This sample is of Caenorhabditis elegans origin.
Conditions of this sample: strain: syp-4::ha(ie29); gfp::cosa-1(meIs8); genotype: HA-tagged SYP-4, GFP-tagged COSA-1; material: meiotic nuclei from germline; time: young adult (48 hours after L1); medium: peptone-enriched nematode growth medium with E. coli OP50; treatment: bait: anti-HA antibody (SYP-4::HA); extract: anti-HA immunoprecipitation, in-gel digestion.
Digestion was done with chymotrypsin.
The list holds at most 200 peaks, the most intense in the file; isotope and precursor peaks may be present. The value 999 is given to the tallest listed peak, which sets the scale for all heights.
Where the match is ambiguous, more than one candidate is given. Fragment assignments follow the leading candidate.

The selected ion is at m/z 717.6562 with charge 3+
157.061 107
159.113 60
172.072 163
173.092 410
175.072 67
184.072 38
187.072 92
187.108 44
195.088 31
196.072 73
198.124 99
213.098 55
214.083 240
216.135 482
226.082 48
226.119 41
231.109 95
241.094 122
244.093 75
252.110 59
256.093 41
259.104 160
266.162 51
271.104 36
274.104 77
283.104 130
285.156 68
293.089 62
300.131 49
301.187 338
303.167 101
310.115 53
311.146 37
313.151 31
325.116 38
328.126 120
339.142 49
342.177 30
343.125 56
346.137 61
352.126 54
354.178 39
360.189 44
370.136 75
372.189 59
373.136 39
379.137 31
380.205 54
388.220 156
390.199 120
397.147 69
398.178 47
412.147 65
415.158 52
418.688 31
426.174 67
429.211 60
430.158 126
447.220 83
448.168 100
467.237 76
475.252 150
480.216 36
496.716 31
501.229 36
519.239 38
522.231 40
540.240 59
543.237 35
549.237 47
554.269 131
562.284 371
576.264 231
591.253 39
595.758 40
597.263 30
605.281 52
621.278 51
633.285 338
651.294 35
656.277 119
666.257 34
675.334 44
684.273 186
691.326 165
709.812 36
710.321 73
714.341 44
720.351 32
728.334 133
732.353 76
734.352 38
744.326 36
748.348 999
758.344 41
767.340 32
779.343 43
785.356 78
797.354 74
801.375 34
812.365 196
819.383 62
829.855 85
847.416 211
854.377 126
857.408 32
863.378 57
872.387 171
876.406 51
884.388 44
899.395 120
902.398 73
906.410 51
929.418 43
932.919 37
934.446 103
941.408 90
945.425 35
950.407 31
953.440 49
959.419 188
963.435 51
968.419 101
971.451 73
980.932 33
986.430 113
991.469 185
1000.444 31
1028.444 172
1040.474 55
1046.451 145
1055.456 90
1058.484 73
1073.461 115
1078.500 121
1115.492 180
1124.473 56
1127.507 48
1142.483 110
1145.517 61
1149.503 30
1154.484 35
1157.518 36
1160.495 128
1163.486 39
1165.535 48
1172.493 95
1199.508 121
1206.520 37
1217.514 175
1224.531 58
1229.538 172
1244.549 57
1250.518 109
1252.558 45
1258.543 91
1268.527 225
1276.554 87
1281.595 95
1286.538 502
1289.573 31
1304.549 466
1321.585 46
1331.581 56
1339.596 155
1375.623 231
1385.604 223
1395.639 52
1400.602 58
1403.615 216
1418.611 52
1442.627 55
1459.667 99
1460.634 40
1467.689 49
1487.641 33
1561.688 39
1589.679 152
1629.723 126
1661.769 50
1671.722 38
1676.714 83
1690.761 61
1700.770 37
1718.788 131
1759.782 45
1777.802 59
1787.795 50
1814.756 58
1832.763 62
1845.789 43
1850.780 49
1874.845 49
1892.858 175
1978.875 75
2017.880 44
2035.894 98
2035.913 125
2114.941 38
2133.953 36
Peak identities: y2 +GP (173.092), y3 +K (301.187), y4 +S (388.220), y5 +S (475.252), y6 +S (562.284), y7 +E (691.326), y8 +G (748.348), y9 +V (847.416), y10 +S (934.446), y11 +G (991.469), y12 +S (1078.500), y13 +S (1165.535), y14 +S (1252.558), y15 +S (1339.596), y16 +K (1467.689), y16^2+ (734.352), y18 +GH (1661.769), y19 +G (1718.788), y21 +SS (1892.858), b3 +GGG (172.072), b4 +S (259.104), b5 +S (346.137), b9 (684.273), b10 +K (812.365), b11 +S (899.395), b12 +S (986.430), b13 +S (1073.461), b14 +S (1160.495), b15 +G (1217.514), b16 +S (1304.549), b17 +V (1403.615), b18 +G (1460.634), b19 +E (1589.679), b20 +S (1676.714), b22 +SS (1850.780), b23 +K (1978.875), b24 +G (2035.894), y15-H2O (1321.585), y21-H2O (1874.845), b4-H2O (241.094), b5-H2O (328.126), b6-H2O (415.158), b9-H2O (666.257), b12-H2O (968.419), b13-H2O (1055.456), b14-H2O (1142.483), b15-H2O (1199.508), b16-H2O (1286.538), b17-H2O (1385.604), b18-H2O (1442.627), b20-H2O^2+ (829.855), b22-H2O (1832.763), b23-H2O^2+ (980.932), b24-H2O (2017.880), a4 (231.109), a9 (656.277), a16 (1276.554), a17 (1375.623), a19 (1561.688), SS-H2O internal (157.061), SV-CO internal (159.113), SS internal (175.072), GE internal (187.072), SV internal (187.108), GH internal (195.088), KS-H2O internal (198.124), KS internal (216.135), GGH internal (252.110), GES-H2O internal (256.093), HK internal (266.162), GES internal (274.104), KSS-H2O internal (285.156), KSS internal (303.167), SGGH internal (339.142), SSKG internal (360.189), GGHK internal (380.205), KSSS internal (390.199)
Peptide matches:
1) GGGSSSGGHKSSSSGSVGESSSKGP - almost certain, 99%
Mods: none | Precursor error: -0.2 ppm | Matched intensity: 56% | Bonds covered: 21 of 24 | Protein match: Keratin, type I cytoskeletal 10 (KRT10, P13645) | Protein positions: 558-582 | Protein's organism: Homo sapiens | Measured neutral mass: 2149.947 Da | Termini: one end was not made by the enzyme